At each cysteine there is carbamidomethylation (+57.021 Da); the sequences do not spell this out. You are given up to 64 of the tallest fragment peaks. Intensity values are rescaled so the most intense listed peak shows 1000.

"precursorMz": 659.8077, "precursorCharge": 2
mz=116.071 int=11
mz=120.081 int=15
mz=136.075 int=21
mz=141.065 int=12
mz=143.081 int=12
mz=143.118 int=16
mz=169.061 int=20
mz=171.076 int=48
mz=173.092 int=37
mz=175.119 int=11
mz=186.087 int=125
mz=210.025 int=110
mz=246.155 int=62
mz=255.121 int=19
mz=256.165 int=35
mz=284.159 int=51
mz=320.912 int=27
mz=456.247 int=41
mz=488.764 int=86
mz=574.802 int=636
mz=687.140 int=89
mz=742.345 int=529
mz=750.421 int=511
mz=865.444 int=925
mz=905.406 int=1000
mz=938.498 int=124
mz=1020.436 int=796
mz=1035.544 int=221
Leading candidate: ANIDYGFYEAR (near certain, 99%)
Modifications: none
Matched intensity: 46%
Cleavages seen: 6 of 10
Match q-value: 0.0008
Taxon: Clavibacter nebraskensis
Order taken from the database: A1-N2, G6-E9
Peak identities: imm(F) = 120.081, imm(Y) = 136.075, b2-NH3 = 169.061, y1 = 175.119, b2 = 186.087, y2 = 246.155, y6 = 742.345, y7 = 905.406, y8 = 1020.436

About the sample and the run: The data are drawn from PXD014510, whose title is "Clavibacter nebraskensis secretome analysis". The specimen is from Clavibacter nebraskensis NCPPB 2581. Experimental condition: material: bacterial secretome; strain: DOAB232 (weakly aggressive); medium: tomato xylem sap (non-host). Protein digestion was performed with trypsin. Instrument = Q Exactive.